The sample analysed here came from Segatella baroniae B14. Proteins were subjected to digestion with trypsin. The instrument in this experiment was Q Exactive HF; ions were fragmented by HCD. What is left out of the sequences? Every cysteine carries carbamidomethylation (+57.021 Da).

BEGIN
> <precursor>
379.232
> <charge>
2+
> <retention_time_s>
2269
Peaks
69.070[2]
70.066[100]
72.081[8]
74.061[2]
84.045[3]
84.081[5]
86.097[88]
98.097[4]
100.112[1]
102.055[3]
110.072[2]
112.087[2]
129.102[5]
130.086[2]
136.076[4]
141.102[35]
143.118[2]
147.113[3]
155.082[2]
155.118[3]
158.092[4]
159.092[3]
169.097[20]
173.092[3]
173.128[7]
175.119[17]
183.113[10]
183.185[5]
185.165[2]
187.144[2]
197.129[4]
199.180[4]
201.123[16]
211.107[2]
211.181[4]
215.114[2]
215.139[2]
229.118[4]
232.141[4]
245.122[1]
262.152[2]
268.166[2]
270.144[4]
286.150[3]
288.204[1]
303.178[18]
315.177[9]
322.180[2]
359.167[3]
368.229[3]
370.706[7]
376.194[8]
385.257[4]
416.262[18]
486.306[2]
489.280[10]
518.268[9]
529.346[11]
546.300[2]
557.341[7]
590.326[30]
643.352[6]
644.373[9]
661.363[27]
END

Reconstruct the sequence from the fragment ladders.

The precursor ion at m/z 379.232 carries charge 2+, so its neutral mass is 756.449 Da.

Starting from water plus a proton (19.018), the y series reads from the C-terminus:
y1 175.119: +156.101 = R
y2 288.204: +113.085 = L/I
y3 385.257: +97.053 = P
y4 486.306: +101.049 = T
y5 557.341: +71.035 = A
y6 644.373: +87.032 = S
From the final y ion to the full peptide (MH+): 113.08 = L/I

Match: LSATPLR, calculated mass 756.449 Da. The mass differences alone cannot distinguish L from I.

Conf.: 0.95
Fragment assignments:
- immonium P, 70.066
- immonium T, 74.061
- immonium L/I, 86.097
- immonium R-17, 112.087
- int AT-18, 155.082
- y1-17, 158.092
- int AT, 173.092
- a2, 173.128
- y1, 175.119
- b2-18, 183.113
- b2, 201.123
- int ATP, 270.144
- y2, 288.204
- y3-17, 368.229
- y3, 385.257
- y4, 486.306
- y5, 557.341
- y6, 644.373